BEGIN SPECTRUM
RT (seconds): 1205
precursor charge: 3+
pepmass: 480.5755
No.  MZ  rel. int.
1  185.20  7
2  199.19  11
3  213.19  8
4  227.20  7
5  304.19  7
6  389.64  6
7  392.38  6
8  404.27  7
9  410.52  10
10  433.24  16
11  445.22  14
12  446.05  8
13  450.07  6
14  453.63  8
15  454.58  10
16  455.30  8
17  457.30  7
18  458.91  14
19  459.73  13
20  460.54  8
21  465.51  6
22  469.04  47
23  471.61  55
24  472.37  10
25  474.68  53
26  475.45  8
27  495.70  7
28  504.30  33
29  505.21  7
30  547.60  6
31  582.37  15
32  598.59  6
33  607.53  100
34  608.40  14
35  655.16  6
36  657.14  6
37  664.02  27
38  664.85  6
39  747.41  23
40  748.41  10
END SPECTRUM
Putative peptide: ILTHINDEAEER
Confidence: very strong
Mods: none; Calculated mass: 1438.7052 Da; Precursor error: -0.4 ppm; Cleavages seen: 7 of 11; Observed mass: 1438.705 Da; Order taken from the database: T3-H4, I5-D7, E11-R12
Assigned peaks: 607.53 -> y10++ | 474.68 -> prec-H2O+++ | 469.04 -> b8++ | 504.30 -> y4 | 664.02 -> y11++ | 433.24 -> y3 | 199.19 -> a2 | 304.19 -> y2 | 505.21 -> y4 M+1 | 227.20 -> b2 | 404.27 -> b7++ | 465.51 -> b4

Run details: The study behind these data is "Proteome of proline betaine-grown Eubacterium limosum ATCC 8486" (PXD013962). The sample material stems from Eubacterium limosum. Experimental condition: strain: ATCC 8486; material: cells; medium: defined medium with 50 mM proline betaine; treatment: growth substrate proline betaine. Peptides were produced with trypsin as the protease. Instrument of acquisition: Orbitrap Fusion. The fragment scans are low resolution (about ±0.5 m/z).